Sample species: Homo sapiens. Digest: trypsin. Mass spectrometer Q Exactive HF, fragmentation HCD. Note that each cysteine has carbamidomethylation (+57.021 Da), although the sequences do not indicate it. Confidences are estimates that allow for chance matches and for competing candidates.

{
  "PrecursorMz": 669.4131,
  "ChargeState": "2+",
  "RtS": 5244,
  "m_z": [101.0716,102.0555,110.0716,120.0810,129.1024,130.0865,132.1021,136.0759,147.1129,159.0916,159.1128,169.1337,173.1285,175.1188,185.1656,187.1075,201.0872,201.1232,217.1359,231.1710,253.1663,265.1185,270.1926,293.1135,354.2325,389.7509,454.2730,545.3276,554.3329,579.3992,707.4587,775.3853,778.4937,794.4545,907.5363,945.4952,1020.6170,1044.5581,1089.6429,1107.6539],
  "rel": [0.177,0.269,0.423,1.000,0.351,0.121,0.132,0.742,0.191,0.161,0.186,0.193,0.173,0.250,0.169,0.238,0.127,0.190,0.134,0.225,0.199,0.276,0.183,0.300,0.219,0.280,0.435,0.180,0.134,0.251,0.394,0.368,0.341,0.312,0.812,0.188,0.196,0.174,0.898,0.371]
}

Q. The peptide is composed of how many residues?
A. 12 residues in total.

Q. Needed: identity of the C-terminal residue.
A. L/I (leucine or isoleucine).

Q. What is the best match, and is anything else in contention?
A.
  LRPLVQAELSVL - 99%

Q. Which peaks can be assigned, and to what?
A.
* 101.0716 = Q immonium
* 102.0555 = E immonium
* 132.1021 = y1
* 159.1128 = internal SV-CO
* 173.1285 = internal LS-CO
* 187.1075 = internal SV
* 201.0872 = internal AE
* 201.1232 = internal LS
* 231.1710 = y2
* 253.1663 = b2-NH3
* 270.1926 = b2
* 354.2325 = b6^2
* 389.7509 = b7^2
* 454.2730 = b8^2
* 545.3276 = b10-H2O^2
* 554.3329 = b10^2
* 579.3992 = b5
* 707.4587 = b6
* 778.4937 = b7
* 907.5363 = b8
* 1020.6170 = b9
* 1089.6429 = b10-H2O
* 1107.6539 = b10

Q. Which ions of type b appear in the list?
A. b2, b5, b6, b7, b8, b9 and b10.

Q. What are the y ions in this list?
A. y1 and y2.

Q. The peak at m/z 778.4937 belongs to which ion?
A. Ion b7 is the peak at m/z 778.4937: the first 7 residues (LRPLVQA), charge 1+.

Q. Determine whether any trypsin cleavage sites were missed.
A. No.